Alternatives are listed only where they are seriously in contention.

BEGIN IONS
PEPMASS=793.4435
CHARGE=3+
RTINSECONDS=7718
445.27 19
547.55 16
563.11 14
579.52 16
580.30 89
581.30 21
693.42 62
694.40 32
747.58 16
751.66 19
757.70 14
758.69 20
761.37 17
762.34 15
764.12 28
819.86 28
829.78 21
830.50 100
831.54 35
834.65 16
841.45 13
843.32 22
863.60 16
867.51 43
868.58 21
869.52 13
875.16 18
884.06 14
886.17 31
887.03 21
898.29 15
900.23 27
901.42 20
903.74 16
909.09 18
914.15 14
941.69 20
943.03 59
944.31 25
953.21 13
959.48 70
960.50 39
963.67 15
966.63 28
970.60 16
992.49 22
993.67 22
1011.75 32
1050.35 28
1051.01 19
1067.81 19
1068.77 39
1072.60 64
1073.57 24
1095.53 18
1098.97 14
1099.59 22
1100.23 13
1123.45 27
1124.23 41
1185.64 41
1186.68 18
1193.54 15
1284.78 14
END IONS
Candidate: K(+4)FDVNTSAVQVLIEHIGNLDR(+6), 0.99
Modifications: a SILAC label on K1 and a heavy SILAC label on R21 | Formula: C98[13C]6H166[2H]4N30O33 | Precursor error: +3.7 ppm | Intensity explained: 53% | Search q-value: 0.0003 | Protein's organism: Homo sapiens | Neutral mass: 2377.309 Da | Stretches of unproven order: K1-F2, T6-A8, G17-D20
Peak assignments:
mz,ion
580.30,y5
581.30,y5 13C
693.42,y6
694.40,y6 13C
830.50,y7
831.54,y7 13C
834.65,b15-H2O²⁺
867.51,b8
868.58,b8 13C
886.17,y16²⁺
900.23,b16²⁺
943.03,y17²⁺
959.48,y8
960.50,y8 13C
966.63,b9
992.49,y18²⁺
1050.35,y19²⁺
1072.60,y9
1073.57,y9 13C
1099.59,b20²⁺
1185.64,y10
1186.68,y10 13C
1284.78,y11

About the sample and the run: organism=Homo sapiens. Experimental condition: strain: RPE-1; material: cell lysate; extract: GFP nanotrap immunoprecipitation; silac channels: GFP (light), GFP-SNX3 (medium), GFP-SNX12 (heavy). Enzymatic digestion was performed using trypsin. Spectra from LTQ Orbitrap Velos, fragmentation method CID. Expect fragment mass errors of up to 0.5 m/z.